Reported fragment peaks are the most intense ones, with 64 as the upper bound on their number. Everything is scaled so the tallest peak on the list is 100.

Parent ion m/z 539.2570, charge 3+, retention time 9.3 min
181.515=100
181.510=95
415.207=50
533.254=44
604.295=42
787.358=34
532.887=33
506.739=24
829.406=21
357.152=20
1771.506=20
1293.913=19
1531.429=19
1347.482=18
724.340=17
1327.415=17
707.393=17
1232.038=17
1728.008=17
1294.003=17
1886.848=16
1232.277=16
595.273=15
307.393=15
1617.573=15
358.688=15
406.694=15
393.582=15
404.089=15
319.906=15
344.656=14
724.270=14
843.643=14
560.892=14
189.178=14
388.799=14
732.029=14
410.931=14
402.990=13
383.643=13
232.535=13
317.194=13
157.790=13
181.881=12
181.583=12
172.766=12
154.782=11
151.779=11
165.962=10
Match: DKKGGGDEPQAEEQK
Reliability: 60%
Alternatives: -
Peaks accounted for: 415.21: y7^2+, 533.25: y4, 604.30: y5, 787.36: b8, 506.74: b10^2+, 829.41: y7, 406.69: y7-NH3^2+

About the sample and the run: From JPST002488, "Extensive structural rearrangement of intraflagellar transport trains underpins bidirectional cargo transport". Sample: Chlamydomonas reinhardtii. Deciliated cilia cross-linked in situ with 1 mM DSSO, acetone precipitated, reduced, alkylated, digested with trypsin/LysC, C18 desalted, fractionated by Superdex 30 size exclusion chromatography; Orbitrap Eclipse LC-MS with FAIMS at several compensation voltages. Conditions of this sample: strain: CC-4422 (dhc1b-3, mt+); genotype: dhc1b-3 temperature-sensitive dynein-2 heavy chain mutant; material: cilia; treatment: 34 °C for 10 hours, in situ DSSO cross-linking; medium: Tris-acetate-phosphate (TAP); extract: DSSO cross-linked peptides, size exclusion chromatography fraction; fraction: SEC B12. The proteins were cleaved with trypsin. Instrument = Orbitrap Eclipse.